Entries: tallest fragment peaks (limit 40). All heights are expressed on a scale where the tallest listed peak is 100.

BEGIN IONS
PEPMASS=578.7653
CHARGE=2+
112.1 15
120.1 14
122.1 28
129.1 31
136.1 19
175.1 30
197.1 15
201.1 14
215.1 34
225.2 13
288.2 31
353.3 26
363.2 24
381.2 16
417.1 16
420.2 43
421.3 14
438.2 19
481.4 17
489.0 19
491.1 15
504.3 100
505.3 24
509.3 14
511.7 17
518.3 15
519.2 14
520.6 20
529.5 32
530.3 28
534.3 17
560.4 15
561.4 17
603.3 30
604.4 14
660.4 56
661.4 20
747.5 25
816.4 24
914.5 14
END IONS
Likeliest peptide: IES(ph)SREDLK
Confidence: 55%
Alternatives: IESS(ph)REDLK (15%); HY(ph)GDTTLLR with an M+1 precursor (10%)
Measured neutral mass: 1155.516 Da
Labelled peaks (first sequence): 504.3 is y4, 660.4 is y5, 747.5 is y6, 914.5 is y7, 129.1 is y1-H2O, 816.4 is y7-H3PO4, 225.2 is b2-H2O, 215.1 is a2, 529.5 is prec-H3PO4²⁺, 505.3 is y4 13C, 661.4 is y5 13C

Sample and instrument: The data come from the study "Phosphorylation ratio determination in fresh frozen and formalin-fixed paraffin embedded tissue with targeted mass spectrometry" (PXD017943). Origin (species): Homo sapiens. Sample details: material: formalin-fixed paraffin-embedded brain tissue; clinical group: normal brain. Note that the instrument was Orbitrap Fusion Lumos. Low-resolution MS/MS; allow 0.5 m/z on fragment masses.